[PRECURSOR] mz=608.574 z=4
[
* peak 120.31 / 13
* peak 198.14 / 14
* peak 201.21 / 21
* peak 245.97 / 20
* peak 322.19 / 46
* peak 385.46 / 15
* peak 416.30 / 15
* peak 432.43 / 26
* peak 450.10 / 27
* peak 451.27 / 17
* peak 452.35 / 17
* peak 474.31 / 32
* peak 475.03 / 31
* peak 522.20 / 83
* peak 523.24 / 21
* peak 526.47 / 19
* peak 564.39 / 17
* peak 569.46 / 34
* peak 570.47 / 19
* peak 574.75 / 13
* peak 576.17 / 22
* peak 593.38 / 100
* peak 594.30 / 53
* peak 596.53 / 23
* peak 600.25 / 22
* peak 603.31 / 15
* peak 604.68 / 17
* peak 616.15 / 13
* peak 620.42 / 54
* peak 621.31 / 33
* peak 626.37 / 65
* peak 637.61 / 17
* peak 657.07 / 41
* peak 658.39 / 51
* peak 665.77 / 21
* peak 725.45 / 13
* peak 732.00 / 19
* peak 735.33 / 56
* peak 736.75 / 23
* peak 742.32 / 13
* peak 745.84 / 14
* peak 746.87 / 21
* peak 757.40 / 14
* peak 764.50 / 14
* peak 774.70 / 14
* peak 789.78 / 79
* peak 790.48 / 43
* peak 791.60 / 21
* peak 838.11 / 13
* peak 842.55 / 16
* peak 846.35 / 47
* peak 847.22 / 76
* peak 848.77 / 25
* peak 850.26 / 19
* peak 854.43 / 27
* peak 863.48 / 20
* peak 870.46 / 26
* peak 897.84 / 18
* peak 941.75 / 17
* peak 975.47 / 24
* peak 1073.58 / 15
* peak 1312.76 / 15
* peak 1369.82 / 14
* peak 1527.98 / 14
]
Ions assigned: {"322.19": "y2", "522.20": "y4", "593.38": "y5", "850.26": "y8", "745.84": "y15(2+)", "569.46": "b5", "626.37": "b6", "870.46": "b8", "1312.76": "b13", "657.07": "b13(2+)", "863.48": "b18(2+)", "637.61": "b20(3+)", "746.87": "b15-H2O(2+)", "842.55": "a8", "576.17": "b18(3+) or y5-NH3", "120.31": "Imm-F", "523.24": "y4 13C"}
Potential peptides:
#1 RLDALGPFADKGAPTASGLAAEFR - very strong, 99%
Modifications: none | Calculated monoisotopic mass: 2430.2656 Da | Bonds covered: 10 of 23 | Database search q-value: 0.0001 | Neutral mass: 2430.267 Da | Order not shown by the fragments: R1-L5, P7-F8, D10-A13, P14-A16, S17-G18, A21-E22, F23-R24

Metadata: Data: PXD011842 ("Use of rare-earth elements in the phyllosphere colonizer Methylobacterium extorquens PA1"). The sample under study is from Methylorubrum extorquens PA1. Sample conditions: strain: PA1; material: bacterial cells; setting: in planta (Arabidopsis thaliana phyllosphere). The proteins underwent trypsin digestion. For these measurements the instrument was Orbitrap Fusion and fragmentation was done by HCD. Fragment masses are of low resolution, good to about 0.5 m/z.